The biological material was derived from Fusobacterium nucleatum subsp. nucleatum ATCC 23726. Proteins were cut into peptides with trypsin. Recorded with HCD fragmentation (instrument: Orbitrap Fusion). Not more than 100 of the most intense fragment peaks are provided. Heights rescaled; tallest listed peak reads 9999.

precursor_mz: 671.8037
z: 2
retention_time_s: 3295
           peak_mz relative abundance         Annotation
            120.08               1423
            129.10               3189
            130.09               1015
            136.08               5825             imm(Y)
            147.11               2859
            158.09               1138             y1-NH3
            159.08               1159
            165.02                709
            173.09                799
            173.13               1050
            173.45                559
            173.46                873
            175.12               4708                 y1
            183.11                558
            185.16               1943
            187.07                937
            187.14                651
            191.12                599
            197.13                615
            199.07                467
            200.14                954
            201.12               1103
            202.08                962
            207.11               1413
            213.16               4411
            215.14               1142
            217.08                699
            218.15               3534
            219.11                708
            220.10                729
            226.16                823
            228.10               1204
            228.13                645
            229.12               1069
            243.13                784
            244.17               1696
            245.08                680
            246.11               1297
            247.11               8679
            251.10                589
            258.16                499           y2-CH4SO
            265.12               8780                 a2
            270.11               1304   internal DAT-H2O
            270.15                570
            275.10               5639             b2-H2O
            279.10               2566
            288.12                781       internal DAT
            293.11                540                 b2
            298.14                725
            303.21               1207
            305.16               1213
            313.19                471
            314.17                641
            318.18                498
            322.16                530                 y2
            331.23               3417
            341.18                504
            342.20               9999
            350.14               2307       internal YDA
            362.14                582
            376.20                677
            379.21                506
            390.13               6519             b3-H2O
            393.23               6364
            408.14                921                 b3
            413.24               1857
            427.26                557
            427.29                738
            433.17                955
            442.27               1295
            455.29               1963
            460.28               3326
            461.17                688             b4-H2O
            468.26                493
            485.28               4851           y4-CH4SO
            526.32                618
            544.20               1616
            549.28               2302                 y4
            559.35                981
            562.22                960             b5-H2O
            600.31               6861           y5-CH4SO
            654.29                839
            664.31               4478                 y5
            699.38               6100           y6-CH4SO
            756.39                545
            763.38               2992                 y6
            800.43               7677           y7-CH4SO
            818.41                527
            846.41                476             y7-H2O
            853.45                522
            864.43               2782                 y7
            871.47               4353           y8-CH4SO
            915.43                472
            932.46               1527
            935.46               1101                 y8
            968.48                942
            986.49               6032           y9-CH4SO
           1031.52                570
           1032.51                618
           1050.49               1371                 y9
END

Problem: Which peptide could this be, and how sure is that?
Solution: EYDATVDNLM[+15.9949]R (prob. 99%)

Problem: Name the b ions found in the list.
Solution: b2 and b3.

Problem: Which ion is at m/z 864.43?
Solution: Peak at m/z 864.43, assigned y7: the last 7 residues (TVDNLMR), charge 1+.

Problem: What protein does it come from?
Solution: Outer membrane protein, OMP85 family (HMPREF0397_1768, D5REY3), residues 319 to 329.